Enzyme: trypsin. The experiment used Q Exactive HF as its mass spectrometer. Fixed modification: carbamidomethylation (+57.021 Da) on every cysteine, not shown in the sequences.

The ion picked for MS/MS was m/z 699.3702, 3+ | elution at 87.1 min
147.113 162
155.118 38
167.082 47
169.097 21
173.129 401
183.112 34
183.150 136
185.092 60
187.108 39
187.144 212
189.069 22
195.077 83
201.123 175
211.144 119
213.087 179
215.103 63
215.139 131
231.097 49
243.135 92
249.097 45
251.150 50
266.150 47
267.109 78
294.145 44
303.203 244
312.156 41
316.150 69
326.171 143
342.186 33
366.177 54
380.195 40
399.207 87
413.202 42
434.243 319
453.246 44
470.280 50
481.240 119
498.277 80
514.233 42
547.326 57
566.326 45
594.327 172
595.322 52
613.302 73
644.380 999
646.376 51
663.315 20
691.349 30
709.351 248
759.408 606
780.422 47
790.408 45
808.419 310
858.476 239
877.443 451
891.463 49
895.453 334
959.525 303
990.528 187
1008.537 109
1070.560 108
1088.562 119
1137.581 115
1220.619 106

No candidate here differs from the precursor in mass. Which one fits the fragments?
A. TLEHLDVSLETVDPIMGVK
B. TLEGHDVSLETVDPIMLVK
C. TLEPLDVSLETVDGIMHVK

The answer is A, TLEHLDVSLETVDPIMGVK. Compare the matched b and y ions: 17 for A, 2 for B and 2 for C.

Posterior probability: 0.99
Ion assignments: {"147.113": "y1", "169.097": "VS-H2O internal", "173.129": "SL-CO internal", "183.112": "SL-H2O internal", "183.150": "PI-CO internal", "185.092": "DP-CO internal", "187.108": "VS internal", "187.144": "a2", "189.069": "MG internal", "201.123": "SL internal", "211.144": "PI internal", "213.087": "DP internal", "215.103": "DV internal", "215.139": "b2", "231.097": "ET internal", "243.135": "LE internal", "249.097": "EH-H2O internal", "251.150": "HL internal", "267.109": "EH internal", "303.203": "y3", "312.156": "VDP internal", "316.150": "TVD internal", "326.171": "b3-H2O", "342.186": "PIM internal", "366.177": "HLD internal", "380.195": "LEH internal", "399.207": "PIMG internal", "413.202": "TVDP internal", "434.243": "y4", "453.246": "a4", "481.240": "b4", "498.277": "PIMGV internal", "547.326": "y5", "566.326": "a5", "594.327": "b5", "644.380": "y6", "709.351": "b6", "759.408": "y7", "780.422": "a7", "790.408": "b7-H2O", "808.419": "b7", "858.476": "y8", "877.443": "b8-H2O", "895.453": "b8", "959.525": "y9", "990.528": "b9-H2O", "1008.537": "b9", "1070.560": "y10-H2O", "1088.562": "y10", "1137.581": "b10", "1220.619": "b11-H2O"}